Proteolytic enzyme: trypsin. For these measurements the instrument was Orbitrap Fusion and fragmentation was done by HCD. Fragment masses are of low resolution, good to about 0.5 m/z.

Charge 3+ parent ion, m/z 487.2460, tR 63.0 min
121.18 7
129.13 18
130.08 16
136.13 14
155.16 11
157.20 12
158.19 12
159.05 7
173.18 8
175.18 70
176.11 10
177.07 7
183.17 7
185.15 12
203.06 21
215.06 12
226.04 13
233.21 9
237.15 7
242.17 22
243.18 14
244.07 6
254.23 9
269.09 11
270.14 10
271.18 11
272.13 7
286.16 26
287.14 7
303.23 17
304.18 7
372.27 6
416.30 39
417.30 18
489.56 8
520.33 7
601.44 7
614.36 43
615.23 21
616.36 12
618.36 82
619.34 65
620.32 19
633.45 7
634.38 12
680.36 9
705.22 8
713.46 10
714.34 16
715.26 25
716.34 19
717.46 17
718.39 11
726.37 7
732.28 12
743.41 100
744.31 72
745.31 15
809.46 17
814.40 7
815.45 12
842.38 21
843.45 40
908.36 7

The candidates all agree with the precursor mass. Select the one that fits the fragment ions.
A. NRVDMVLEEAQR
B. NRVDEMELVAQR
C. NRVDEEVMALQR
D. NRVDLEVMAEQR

C, which is NRVDEEVMALQR. Matched b and y fragment ions: 9 for A, 10 for B, 14 for C and 7 for D.

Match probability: 99%
Peak assignments: {"b2++": 136.13, "y1-H2O": 157.20, "y1": 175.18, "b2": 271.18, "y2-NH3": 286.16, "y2": 303.23, "b6++": 372.27, "y3": 416.30, "y5-NH3": 601.44, "b5": 614.36, "b5 iso1": 615.23, "y5": 618.36, "b11-H2O++": 634.38, "b6-NH3": 726.37, "b6": 743.41, "b7": 842.38}